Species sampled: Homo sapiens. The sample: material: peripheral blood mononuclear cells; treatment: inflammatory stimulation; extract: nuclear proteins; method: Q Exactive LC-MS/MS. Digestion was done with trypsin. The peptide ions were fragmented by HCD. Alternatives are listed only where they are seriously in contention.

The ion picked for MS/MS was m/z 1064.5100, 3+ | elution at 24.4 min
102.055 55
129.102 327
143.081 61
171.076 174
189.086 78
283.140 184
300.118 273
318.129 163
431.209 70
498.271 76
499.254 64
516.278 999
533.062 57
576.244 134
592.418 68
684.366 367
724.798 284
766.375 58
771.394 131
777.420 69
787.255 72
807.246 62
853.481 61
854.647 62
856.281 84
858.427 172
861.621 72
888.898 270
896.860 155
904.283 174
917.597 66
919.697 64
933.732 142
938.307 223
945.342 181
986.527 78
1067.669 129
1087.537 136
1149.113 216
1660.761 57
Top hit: STELKTEIKEEEDQPSTSATQSSPAPGQSK as its M+1 isotope
How sure: 70%
Not ruled out: STELKTEIKEEEDQ(+0.98)PSTSATQSSPAPGQSK (10%); STELKTEIKEEEDQPSTSATQ(+0.98)SSPAPGQSK (5%)
Protein's organism: Homo sapiens | Measured neutral mass: 3190.508 Da (M+1 peak)
Ions assigned for the first candidate: 102.055 -> Imm-E; 129.102 -> y(1)-H2O; 171.076 -> b(2)-H2O; 189.086 -> b(2); 283.140 -> int. PGQ; 300.118 -> b(3)-H2O; 318.129 -> b(3); 431.209 -> b(4); 498.271 -> y(5)-H2O; 499.254 -> y(5)-NH3; 516.278 -> y(5); 684.366 -> y(7); 771.394 -> y(8); 858.427 -> y(9); 1087.537 -> y(11); 1660.761 -> b(14)